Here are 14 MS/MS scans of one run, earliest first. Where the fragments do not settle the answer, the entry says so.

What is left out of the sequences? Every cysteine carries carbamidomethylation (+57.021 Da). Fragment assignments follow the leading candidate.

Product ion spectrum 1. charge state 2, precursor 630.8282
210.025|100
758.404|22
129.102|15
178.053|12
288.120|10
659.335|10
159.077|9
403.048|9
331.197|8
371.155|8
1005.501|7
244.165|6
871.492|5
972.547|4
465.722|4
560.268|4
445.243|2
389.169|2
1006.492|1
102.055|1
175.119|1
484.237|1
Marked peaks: y3 = 331.197; y4 = 445.243; y5 = 560.268; y6 = 659.335; y7 = 758.404; y8 = 871.492; y9 = 972.547; b2 = 159.077; b3 = 288.120; b4 = 389.169; y1-H2O = 129.102; b4-H2O = 371.155; b5-H2O = 484.237; imm. E = 102.055
Ranking:
  TGETIVVDNPSK with an M+1 precursor | 99%
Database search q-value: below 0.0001
From protein: Elongation factor 4 (lepA, Q88MY7)
Precursor neutral mass: 1259.642 Da (M+1 peak)
Residues the ladder does not order: T1-G2, P10-K12

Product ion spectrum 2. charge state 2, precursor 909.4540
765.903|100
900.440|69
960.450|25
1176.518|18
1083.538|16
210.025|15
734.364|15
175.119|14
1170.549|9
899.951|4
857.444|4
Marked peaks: y1 = 175.119; y7 = 734.364; y9 = 960.450; y14(2+) = 765.903; b8 = 857.444; b10 = 1083.538; precursor-H2O(2+) = 899.951; precursor-NH3(2+) = 900.440
Ranking:
  NGDSLTLRPEGTAACVR with an M+1 precursor | 90%
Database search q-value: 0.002
From protein: Histidine--tRNA ligase (hisS, Q88PJ6)
Precursor neutral mass: 1816.893 Da (M+1 peak)
Residues the ladder does not order: N1-D3, S4-R8, P9-E10, G11-V16

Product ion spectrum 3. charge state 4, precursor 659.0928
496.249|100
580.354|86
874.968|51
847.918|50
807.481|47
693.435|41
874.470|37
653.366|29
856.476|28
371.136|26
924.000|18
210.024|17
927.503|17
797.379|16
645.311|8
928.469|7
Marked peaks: y4 = 496.249; y17(2+) = 847.918; b6 = 580.354; b7 = 693.435; b8 = 807.481
Ranking:
  ARPVGVLNMTDDGGGDAKVIAVPHDK with an M+1 precursor | 60%
Precursor neutral mass: 2632.342 Da (M+1 peak)

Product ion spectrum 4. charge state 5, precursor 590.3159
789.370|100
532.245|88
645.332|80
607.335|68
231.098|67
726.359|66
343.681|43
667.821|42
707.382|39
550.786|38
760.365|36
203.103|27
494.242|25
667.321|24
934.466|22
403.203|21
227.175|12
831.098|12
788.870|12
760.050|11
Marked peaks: y3 = 403.203; y4 = 532.245; y5 = 645.332; y8(2+) = 494.242; y9(2+) = 550.786; y18(3+) = 726.359; y19(3+) = 760.050; b2 = 227.175; internal TE-CO = 203.103; internal TE = 231.098
Ranking:
  LITEVLTPAWKDGREHLNEVIENNR with an M+1 precursor | 90%
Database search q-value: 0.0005
From protein: Methyl-accepting chemotaxis transducer (PP_1488, Q88MT0)
Precursor neutral mass: 2946.543 Da (M+1 peak)
Residues the ladder does not order: T3-L6, P8-H16, N18-V20, N23-R25

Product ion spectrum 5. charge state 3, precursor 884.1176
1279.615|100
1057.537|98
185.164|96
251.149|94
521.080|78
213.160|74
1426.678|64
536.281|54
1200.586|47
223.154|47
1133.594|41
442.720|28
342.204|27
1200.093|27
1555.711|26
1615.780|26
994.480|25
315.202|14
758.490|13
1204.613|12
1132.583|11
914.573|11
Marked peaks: y7 = 758.490; y9 = 914.573; y21(2+) = 1057.537; y24(2+) = 1200.093; b2 = 251.149; b5 = 536.281; b9(2+) = 442.720; a2 = 223.154; internal VL-CO = 185.164; internal VL = 213.160; y24(2+) isotope = 1200.586
Ranking:
  HLDGLPGGHMLDFGCGAGVLGATLKR with an M+1 precursor | 60%
Precursor neutral mass: 2649.331 Da (M+1 peak)

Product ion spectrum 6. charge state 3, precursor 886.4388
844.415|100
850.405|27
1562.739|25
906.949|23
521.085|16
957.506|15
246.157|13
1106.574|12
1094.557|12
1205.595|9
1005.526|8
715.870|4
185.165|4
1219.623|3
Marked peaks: y7 = 844.415; y8 = 957.506; y9 = 1094.557; b15 = 1562.739; b16(2+) = 850.405; b17(2+) = 906.949
Ranking:
  SNSSARPESLGEYLAHLPLSDEQR with an M+1 precursor | 60%
Precursor neutral mass: 2656.295 Da (M+1 peak)

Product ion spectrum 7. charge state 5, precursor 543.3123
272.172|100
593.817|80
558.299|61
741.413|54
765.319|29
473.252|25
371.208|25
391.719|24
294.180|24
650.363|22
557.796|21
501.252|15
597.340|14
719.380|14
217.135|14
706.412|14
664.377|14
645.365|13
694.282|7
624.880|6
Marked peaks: y6 = 645.365; y7(2+) = 391.719; y8(2+) = 473.252; y10(2+) = 558.299; y11(2+) = 593.817; y12(2+) = 650.363; b11(2+) = 624.880; b12(2+) = 706.412; a2 = 217.135
Ranking:
  LMGRLPKPELIYLAGLYHDIGKGR with an M+2 precursor | 90%
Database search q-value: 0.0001
From protein: Bifunctional uridylyltransferase/uridylyl-removing enzyme (glnD, Q88MI2)
Precursor neutral mass: 2711.525 Da (M+2 peak)
Residues the ladder does not order: L1-I11, G15-L16, D19-R24

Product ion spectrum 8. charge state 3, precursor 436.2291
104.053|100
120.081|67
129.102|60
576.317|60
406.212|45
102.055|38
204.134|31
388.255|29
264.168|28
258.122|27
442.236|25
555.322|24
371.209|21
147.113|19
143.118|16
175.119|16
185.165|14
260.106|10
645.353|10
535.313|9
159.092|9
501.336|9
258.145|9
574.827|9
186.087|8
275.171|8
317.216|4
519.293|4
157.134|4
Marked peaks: y1 = 147.113; y2 = 275.171; y3 = 406.212; y4 = 519.293; y5 = 576.317; b2 = 258.122; b3 = 371.209; y1-H2O = 129.102; y2-NH3 = 258.145; internal MQ = 260.106; imm. E = 102.055; imm. M = 104.053; imm. W = 159.092
Ranking:
  WALVEMGLMQK with an M+1 precursor | 99%
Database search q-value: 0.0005
From protein: 4-hydroxy-tetrahydrodipicolinate synthase (dapA, Q88NH2)
Precursor neutral mass: 1305.665 Da (M+1 peak)
Residues the ladder does not order: W1-A2, V4-M6

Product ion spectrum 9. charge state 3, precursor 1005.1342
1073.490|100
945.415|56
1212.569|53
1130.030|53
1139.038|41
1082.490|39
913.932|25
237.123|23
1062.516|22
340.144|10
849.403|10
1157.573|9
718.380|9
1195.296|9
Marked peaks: y2 = 237.123; b3 = 340.144; b9 = 945.415; b16(2+) = 849.403; b17(2+) = 913.932; b20(2+) = 1082.490; b21(2+) = 1139.038; b22(2+) = 1212.569; b20-H2O(2+) = 1073.490; b21-H2O(2+) = 1130.030
Ranking:
  AMHYSNAGIKQPNDGIESYSLFYSTAF with an M+2 precursor | 90%
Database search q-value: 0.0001
From protein: Lipid A deacylase (pagL-II, Q88I47)
Precursor neutral mass: 3012.381 Da (M+2 peak)
Residues the ladder does not order: A1-H3, Y4-I9, K10-I16, S18-S20, Y23-T25, A26-F27

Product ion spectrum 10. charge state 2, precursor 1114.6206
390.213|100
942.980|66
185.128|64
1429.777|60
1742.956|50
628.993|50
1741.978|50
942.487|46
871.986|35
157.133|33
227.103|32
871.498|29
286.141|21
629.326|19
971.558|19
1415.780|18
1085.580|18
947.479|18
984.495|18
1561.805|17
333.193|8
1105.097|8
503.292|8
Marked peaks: y2 = 333.193; y3 = 390.213; y4 = 503.292; y8 = 947.479; y12 = 1415.780; y15 = 1741.978; y15(2+) = 871.498; y17(2+) = 971.558; b3 = 286.141; precursor-H2O(2+) = 1105.097
Ranking:
  GLDLSPTKELLIDESLIGWK with an M+1 precursor | 90%
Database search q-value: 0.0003
From protein: Carbamoyl phosphate synthase large chain (carB, Q88DU6)
Precursor neutral mass: 2227.227 Da (M+1 peak)
Residues the ladder does not order: G1-D3, L4-S5, P6-K8, E9-I12, D13-L16, W19-K20

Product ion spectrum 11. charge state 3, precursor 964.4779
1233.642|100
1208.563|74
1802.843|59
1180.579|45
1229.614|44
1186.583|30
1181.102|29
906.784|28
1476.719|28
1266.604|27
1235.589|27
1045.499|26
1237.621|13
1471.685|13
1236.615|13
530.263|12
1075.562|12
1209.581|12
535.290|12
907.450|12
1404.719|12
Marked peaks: y4 = 535.290; y9 = 1075.562; y11 = 1233.642; y13 = 1476.719; y21(2+) = 1180.579; b5 = 530.263; b12 = 1266.604
Ranking:
  GDPFINESHVVAFGWGTAEQLVEMKK with an M+2 precursor | 60%
Precursor neutral mass: 2890.412 Da (M+2 peak)

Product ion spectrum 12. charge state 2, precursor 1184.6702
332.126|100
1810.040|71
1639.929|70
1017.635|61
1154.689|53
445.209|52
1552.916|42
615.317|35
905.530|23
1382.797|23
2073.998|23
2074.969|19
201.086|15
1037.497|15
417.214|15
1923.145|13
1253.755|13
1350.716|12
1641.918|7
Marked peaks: y9 = 1017.635; y10 = 1154.689; y11 = 1253.755; y12 = 1382.797; y14 = 1552.916; y15 = 1639.929; y17 = 1810.040; y17(2+) = 905.530; y18 = 1923.145; b3 = 332.126; b4 = 445.209; b6 = 615.317; b13 = 1350.716; b16-H2O = 1641.918; a4 = 417.214; internal AE = 201.086
Ranking:
  MAEIIGLSGLEVHPLVLATYLK with an M+1 precursor | 90%
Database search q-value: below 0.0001
From protein: DUF1456 family protein (PP_1190, Q88NL7)
Precursor neutral mass: 2367.326 Da (M+1 peak)
Residues the ladder does not order: M1-E3, G9-L10, P14-K22

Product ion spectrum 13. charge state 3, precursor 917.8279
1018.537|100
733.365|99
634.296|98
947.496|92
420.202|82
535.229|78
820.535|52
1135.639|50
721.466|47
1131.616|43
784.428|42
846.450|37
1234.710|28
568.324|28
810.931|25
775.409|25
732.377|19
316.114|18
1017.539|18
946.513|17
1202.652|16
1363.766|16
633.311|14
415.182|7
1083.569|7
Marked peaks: y3 = 420.202; y4 = 535.229; y5 = 634.296; y6 = 733.365; y7 = 846.450; y8 = 947.496; y9 = 1018.537; y10 = 1131.616; y11 = 1202.652; b7 = 721.466; b8 = 820.535; b11 = 1135.639; b11(2+) = 568.324; b12 = 1234.710; b13 = 1363.766; b15(2+) = 775.409; b16(2+) = 810.931; internal AED = 316.114; internal VAED = 415.182
Ranking:
  AGRPLLIVAEDVEGEALATLVVN[+0.9840]NMR | 90%
  AGRPLLIVAEDVEGEALATLVVNN[+0.9840]MR | 10%
Mass error: -0.7 ppm
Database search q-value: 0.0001
From protein: Chaperonin GroEL (groEL, Q88N55)
Precursor neutral mass: 2750.462 Da
Residues the ladder does not order: A1-I7, A9-D11, G14-E15, N24-R26

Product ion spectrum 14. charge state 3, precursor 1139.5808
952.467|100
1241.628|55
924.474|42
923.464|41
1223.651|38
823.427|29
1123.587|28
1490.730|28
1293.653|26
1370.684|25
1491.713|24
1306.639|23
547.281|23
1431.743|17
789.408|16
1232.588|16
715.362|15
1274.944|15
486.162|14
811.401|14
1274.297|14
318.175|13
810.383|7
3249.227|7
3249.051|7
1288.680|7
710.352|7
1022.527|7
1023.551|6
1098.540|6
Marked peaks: y3 = 318.175; y7 = 810.383; y8 = 923.464; y9 = 1022.527; y10 = 1123.587; b5 = 547.281; b6 = 710.352; b7 = 823.427; b8 = 952.467; b12 = 1306.639; b14 = 1490.730; a8 = 924.474
Ranking:
  YGVQVYLEPGEAAITNSASLEVTVLDTLYNGK with an M+2 precursor | 80%
  YGVQVYLEPGEAAITN[+0.9840]SASLEVTVLDTLYNGK with an M+1 precursor | 10%
From protein: Carboxynorspermidine/carboxyspermidine decarboxylase (nspC, Q88IS0)
Precursor neutral mass: 3415.721 Da (M+2 peak)

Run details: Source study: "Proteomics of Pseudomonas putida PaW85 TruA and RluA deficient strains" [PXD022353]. Sample from Pseudomonas putida KT2440. Conditions of this sample: strain: PaW85 (KT2440 isogenic); material: whole cells; genotype: wild type; medium: M9 glucose + casamino acids; time: mid-log phase. Digest: trypsin. The spectra were recorded on LTQ Orbitrap XL.